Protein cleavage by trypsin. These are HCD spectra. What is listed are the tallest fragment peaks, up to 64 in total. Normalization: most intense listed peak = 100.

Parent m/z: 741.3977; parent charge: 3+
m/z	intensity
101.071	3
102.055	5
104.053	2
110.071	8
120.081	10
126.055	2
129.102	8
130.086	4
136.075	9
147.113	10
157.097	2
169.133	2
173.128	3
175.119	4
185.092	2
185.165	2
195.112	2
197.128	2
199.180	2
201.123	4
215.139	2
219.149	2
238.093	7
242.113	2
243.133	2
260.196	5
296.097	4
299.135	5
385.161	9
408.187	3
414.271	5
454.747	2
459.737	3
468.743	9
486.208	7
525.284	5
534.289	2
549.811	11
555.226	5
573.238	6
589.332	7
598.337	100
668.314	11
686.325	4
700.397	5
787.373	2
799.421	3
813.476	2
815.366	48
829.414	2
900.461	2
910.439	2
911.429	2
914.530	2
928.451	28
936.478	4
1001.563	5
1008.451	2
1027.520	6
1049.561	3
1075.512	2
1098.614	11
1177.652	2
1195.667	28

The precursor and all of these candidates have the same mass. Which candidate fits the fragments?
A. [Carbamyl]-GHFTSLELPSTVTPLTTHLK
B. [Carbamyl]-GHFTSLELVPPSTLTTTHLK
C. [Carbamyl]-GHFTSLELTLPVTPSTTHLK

Result: B, [Carbamyl]-GHFTSLELVPPSTLTTTHLK.

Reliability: firm, 99%
Explained peaks:
mz,ion
598.337,y(11)²⁺
815.366,b(7)
928.451,b(8)
1195.667,y(11)
1098.614,y(10)
549.811,y(10)²⁺
668.314,b(6)-H2O
147.113,y(1)
120.081,F immonium
385.161,b(3)
110.071,H immonium
129.102,y(1)-H2O
486.208,b(4)
238.093,b(2)
589.332,y(11)-H2O²⁺
1027.520,b(9)
573.238,b(5)
102.055,E immonium
555.226,b(5)-H2O
1001.563,y(9)
260.196,y(2)
700.397,y(6)
201.123,internal SL
686.325,b(6)
130.086,y(1)-NH3
408.187,b(7)²⁺
173.128,internal SL-CO
900.461,a(8)
157.097,internal PS-CO
185.092,internal PS
195.112,internal PP
787.373,a(7)
197.128,internal VP
910.439,b(8)-H2O
215.139,internal TL
243.133,internal LE
169.133,internal VP-CO
1177.652,y(11)-H2O
813.476,y(7)
914.530,y(8)